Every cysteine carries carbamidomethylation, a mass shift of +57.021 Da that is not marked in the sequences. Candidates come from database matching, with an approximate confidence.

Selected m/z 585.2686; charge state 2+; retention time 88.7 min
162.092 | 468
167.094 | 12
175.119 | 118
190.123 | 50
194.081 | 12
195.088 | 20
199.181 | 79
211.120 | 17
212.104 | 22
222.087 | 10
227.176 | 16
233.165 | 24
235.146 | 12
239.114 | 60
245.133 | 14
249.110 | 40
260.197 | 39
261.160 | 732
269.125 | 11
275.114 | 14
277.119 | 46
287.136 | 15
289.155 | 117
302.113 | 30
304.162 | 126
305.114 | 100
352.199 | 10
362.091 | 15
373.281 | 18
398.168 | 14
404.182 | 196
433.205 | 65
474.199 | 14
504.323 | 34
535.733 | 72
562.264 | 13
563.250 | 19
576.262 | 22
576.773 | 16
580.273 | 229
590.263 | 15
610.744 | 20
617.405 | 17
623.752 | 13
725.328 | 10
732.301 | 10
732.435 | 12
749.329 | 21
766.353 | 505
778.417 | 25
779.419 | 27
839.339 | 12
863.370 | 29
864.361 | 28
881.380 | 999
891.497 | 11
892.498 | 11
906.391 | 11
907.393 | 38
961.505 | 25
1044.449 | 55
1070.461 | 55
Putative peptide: (+26)-VYDWFEER (prob. 65%); else something unlisted (prob. 35%)
Neutral mass: 1168.523 Da
Peaks accounted for:
175.119 y1
261.160 a2
277.119 FE internal
287.136 y2-NH3
289.155 b2
302.113 DW internal
304.162 y2
404.182 b3
433.205 y3
562.264 y4-H2O
563.250 y4-NH3
576.262 parent-H2O^2
580.273 y4
590.263 b4
749.329 y5-NH3
766.353 y5
863.370 y6-H2O
864.361 y6-NH3
881.380 y6
1044.449 y7

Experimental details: Sample source (organism): Chlamydomonas reinhardtii. Digest: trypsin. The mass spectrometer used for acquisition was Orbitrap Exploris 480.